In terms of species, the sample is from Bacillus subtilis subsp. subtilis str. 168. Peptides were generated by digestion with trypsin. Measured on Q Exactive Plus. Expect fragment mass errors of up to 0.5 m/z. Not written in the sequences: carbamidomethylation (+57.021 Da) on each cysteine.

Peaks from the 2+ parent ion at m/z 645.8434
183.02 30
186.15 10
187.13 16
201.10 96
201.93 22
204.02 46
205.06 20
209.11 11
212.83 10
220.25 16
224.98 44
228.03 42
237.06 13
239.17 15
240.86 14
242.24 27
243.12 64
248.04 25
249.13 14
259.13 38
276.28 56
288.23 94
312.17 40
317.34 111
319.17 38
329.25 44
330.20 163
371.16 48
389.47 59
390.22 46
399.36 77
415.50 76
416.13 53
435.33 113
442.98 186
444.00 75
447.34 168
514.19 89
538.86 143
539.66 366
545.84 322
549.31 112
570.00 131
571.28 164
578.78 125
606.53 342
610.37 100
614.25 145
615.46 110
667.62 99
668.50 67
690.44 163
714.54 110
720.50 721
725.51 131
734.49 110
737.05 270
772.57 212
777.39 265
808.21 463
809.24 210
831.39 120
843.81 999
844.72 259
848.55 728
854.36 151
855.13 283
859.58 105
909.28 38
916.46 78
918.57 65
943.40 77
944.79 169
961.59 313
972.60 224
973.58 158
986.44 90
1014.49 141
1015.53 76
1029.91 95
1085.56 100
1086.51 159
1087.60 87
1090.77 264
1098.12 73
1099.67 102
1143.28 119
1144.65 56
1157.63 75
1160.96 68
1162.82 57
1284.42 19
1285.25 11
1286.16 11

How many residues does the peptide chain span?
A total of 11 residues.

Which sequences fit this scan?
SIEIQNGNFLR
Probability correct: 0.99
Other possibilities: none

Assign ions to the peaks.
[(183.02, "b2-H2O"), (201.10, "b2"), (288.23, "y2"), (312.17, "b3-H2O"), (330.20, "b3"), (415.50, "a4"), (435.33, "y3"), (545.84, "y9++"), (549.31, "y4"), (571.28, "b5"), (606.53, "y5"), (720.50, "y6"), (725.51, "b7-NH3"), (848.55, "y7"), (961.59, "y8"), (986.44, "b9-NH3"), (1090.77, "y9"), (1099.67, "b10-NH3")]

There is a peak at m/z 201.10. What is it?
The ion at m/z 201.10 is b2, corresponding to the first 2 residues (SI), charge 1+.